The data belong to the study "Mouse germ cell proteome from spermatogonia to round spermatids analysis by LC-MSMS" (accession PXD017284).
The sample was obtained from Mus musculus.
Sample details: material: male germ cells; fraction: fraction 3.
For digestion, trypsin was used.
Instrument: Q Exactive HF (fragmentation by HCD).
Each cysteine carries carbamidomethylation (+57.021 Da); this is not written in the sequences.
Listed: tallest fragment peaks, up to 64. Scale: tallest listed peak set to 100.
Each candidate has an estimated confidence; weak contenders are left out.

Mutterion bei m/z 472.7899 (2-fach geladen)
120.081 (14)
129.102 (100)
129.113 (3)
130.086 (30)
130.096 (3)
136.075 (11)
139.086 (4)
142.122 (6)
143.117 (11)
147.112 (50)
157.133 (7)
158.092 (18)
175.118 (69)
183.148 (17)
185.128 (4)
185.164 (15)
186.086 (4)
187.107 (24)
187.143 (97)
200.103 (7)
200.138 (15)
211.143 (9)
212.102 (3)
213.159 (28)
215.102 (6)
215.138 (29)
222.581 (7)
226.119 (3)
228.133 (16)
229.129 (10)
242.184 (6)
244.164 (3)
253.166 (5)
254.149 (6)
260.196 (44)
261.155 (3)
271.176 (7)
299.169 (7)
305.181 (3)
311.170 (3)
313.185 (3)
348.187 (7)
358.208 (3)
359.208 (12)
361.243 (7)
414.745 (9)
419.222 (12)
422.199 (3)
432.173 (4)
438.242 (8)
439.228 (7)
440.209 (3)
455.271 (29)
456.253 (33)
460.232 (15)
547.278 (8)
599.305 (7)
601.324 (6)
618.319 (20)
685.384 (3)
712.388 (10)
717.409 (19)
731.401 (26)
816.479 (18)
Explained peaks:
- y1-H2O+, 129.102
- y1-NH3+, 130.086
- y1+, 147.112
- b2-NH3+, 211.143
- y2-H2O+, 242.184
- y2+, 260.196
- y6++, 359.208
- y3+, 361.243
- b6+, 685.384
- y6+, 717.409
- y7+, 816.479
Call: KVENLTLK
How sure: confident, 99%
Modifications: none | Matched intensity: 30% | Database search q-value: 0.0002 | Organism: Mus musculus
Likely interfering peptide: TLLAQANSK (2+), giving b2+ 215.138, y3+ 348.187, y4+ 419.222, y5+ 547.278, y6+ 618.319, y7+ 731.401